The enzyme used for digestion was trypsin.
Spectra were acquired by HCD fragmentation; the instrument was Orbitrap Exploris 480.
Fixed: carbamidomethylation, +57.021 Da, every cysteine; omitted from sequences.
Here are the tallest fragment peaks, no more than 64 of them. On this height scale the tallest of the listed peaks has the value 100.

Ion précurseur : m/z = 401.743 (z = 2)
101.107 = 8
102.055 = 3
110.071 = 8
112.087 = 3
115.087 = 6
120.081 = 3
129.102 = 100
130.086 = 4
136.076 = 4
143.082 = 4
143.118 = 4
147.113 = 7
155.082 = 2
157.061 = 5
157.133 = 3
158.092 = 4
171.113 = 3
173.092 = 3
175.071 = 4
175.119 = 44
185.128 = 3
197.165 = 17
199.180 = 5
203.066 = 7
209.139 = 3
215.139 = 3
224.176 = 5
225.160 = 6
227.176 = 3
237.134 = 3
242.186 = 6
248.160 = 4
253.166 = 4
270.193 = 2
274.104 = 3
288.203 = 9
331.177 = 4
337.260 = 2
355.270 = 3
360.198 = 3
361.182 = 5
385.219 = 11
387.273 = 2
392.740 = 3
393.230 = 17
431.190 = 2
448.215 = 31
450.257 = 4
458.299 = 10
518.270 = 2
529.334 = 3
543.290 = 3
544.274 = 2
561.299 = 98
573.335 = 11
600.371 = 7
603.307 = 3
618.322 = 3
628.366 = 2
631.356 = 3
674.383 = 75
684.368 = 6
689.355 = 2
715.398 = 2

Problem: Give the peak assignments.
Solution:
175.119 → y1 +R
361.182 → y3 +AD
448.215 → y4 +S
561.299 → y5 +L
674.383 → y6 +L
242.186 → b2 +KL
355.270 → b3 +L
628.366 → b6 +SAD
158.092 → y1-NH3
431.190 → y4-NH3
543.290 → y5-H2O
544.274 → y5-NH3
224.176 → b2-H2O
225.160 → b2-NH3
337.260 → b3-H2O
101.107 → a1
600.371 → a6
392.740 → prec-H2O^2+
393.230 → prec-NH3^2+
199.180 → internal LL-CO
227.176 → internal LL
274.104 → internal SAD
112.087 → imm R-NH3

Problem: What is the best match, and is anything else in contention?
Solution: KLLSADR
How sure: 99%
Alternative assignments: none close

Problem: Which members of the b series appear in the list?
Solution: b2, b3 and b6.

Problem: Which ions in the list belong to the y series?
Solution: y1, y3, y4, y5 and y6.